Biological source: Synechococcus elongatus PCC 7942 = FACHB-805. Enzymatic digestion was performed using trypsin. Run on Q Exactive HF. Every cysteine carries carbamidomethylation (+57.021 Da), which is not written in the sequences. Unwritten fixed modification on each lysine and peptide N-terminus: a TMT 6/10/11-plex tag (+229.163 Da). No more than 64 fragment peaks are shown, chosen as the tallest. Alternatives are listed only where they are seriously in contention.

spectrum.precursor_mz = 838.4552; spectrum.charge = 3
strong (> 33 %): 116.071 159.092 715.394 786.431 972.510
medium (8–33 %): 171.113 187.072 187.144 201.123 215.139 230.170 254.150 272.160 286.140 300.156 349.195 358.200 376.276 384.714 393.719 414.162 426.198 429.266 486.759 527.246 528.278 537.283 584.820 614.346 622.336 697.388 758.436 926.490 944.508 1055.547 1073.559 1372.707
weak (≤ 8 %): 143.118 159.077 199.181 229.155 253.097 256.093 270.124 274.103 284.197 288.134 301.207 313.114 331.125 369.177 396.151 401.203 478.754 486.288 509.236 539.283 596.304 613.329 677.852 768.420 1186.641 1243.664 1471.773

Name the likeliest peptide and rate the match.
AQGQTAWTLGEVVTGDGTLIGLP - 0.99

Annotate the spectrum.
mz,ion
116.071,y1
143.118,int. LG-CO
159.077,int. TG
159.092,immonium W
171.113,int. LG
187.072,int. GE
187.144,int. TL-CO
201.123,int. VT
215.139,int. TL
229.155,y2
230.170,intact tag
254.150,int. TLG-H2O
256.093,int. TGD-H2O
270.124,int. WT-H2O
272.160,int. TLG
274.103,int. TGD
284.197,int. LIG
286.140,int. GEV
288.134,int. WT
300.156,int. LGE
301.207,b1
331.125,int. TGDG
401.203,int. TLGE
429.266,b2
486.288,b3
614.346,b4
697.388,b5-H2O
715.394,b5
758.436,a6
768.420,b6-H2O
786.431,b6
972.510,b7
1055.547,b8-H2O
1073.559,b8
1186.641,b9
1243.664,b10
1372.707,b11
1471.773,b12

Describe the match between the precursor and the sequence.
We calculate m/z 838.4531, so the error is +2.4 ppm.

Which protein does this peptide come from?
Phosphoribosylformylglycinamidine cyclo-ligase (purM, Q31PY7), residues 319 to 341.